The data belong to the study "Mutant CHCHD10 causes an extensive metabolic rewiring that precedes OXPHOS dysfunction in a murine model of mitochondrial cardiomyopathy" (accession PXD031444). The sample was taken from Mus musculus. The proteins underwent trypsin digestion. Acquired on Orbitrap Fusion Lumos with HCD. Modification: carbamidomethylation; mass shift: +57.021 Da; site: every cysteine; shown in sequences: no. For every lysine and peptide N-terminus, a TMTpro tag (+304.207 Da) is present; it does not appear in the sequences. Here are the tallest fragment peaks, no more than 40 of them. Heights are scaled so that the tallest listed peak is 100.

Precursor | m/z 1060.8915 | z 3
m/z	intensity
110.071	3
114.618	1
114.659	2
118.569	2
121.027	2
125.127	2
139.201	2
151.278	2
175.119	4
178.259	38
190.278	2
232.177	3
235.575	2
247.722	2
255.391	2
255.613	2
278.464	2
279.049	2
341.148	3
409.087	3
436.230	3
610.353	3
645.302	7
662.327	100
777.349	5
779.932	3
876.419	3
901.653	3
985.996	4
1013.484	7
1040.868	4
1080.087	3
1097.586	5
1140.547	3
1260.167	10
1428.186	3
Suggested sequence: GTFASLSELHCDKLHVDPENFR
Match probability: 90%
Also possible: none found
Molecular formula: C128[13C]14H220N34[15N]4O42S | Mass error: +6.5 ppm | Matched intensity: 65% | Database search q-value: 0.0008 | Neutral mass: 3179.653 Da | Residues the ladder does not order: G1-F3, A4-E8, H10-D12, K13-L14, P18-E19, N20-F21
Fragment matches:
110.071	3	immonium H
114.618	1	?
114.659	2	?
118.569	2	?
121.027	2	?
125.127	2	?
139.201	2	?
151.278	2	?
175.119	4	y1
178.259	38	?
190.278	2	?
232.177	3	?
235.575	2	?
247.722	2	?
255.391	2	?
255.613	2	?
278.464	2	?
279.049	2	?
341.148	3	int PEN
409.087	3	?
436.230	3	y3
610.353	3	b3
645.302	7	y5-NH3
662.327	100	y5
777.349	5	y6
779.932	3	y10^2
876.419	3	y7
901.653	3	?
985.996	4	y13^2
1013.484	7	y8
1040.868	4	?
1080.087	3	?
1097.586	5	b8
1140.547	3	?
1260.167	10	b17^2
1428.186	3	?